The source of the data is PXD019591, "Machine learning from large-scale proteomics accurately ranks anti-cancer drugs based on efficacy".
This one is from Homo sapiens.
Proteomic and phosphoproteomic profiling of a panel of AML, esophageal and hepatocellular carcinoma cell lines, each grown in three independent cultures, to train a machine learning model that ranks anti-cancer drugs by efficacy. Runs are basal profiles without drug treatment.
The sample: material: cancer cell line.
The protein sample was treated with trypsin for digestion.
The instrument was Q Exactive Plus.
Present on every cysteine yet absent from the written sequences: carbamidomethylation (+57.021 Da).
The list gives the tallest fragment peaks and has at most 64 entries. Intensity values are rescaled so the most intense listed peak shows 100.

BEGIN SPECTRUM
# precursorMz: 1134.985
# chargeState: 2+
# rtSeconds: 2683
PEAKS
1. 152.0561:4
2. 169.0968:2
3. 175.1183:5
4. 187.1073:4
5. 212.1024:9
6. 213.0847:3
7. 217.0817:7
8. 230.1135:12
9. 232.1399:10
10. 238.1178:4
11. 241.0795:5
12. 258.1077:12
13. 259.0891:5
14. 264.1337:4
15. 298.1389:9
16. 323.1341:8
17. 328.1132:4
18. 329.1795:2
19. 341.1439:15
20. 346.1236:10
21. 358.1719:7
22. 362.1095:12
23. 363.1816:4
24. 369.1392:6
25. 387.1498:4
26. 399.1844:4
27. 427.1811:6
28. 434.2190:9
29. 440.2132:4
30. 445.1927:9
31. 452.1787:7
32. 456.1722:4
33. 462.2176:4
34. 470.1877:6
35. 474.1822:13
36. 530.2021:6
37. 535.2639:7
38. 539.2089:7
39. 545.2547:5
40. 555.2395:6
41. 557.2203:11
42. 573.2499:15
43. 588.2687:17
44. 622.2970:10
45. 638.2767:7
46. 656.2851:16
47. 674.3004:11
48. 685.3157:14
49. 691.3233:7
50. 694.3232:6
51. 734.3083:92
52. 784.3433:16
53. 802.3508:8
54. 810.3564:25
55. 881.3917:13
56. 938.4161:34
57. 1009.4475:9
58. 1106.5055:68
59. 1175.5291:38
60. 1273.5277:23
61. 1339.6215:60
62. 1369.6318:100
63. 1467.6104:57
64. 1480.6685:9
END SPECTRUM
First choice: VSEEQTQPPS[+79.9663]PAGAGMSTAMGR (secure)
Modifications: phosphorylation on S10
Calculated monoisotopic mass: 2267.9552 Da
Bonds covered: 16 of 21
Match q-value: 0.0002
From protein: Gamma-interferon-inducible protein 16 (IFI16, Q16666)
Species: Homo sapiens
Order not shown by the fragments: V1-S2, P8-S10, G15-M16
Fragment annotation:
1369.63  y15-H3PO4+
734.31  y15++
1106.51  y12+
1467.61  y15+
1175.53  y13-H3PO4+
938.42  y10+
810.36  y8+
588.27  y13-H3PO4++
656.29  b6-H2O+
784.34  b7-H2O+
573.25  b5+
685.32  y15-H3PO4++
474.18  int SEEQ
881.39  y9+
362.11  int PPS[+79.9663]
230.11  int QT
258.11  int EQ
674.30  b6+
346.12  int SEE
622.30  y6+
232.14  y2+
212.10  int QT-H2O
434.22  y4+
445.19  b4+
1009.45  y11+
298.14  b3-H2O+
802.35  b7+
217.08  int SE
358.17  int QTQ
535.26  y5+
369.14  int EEQ-H2O
530.20  int PPS[+79.9663]PA
555.24  b5-H2O+
427.18  b4-H2O+
175.12  y1+
545.25  a5+
363.18  y3+
187.11  b2+
387.15  int EEQ
328.11  int SEE-H2O
169.10  b2-H2O+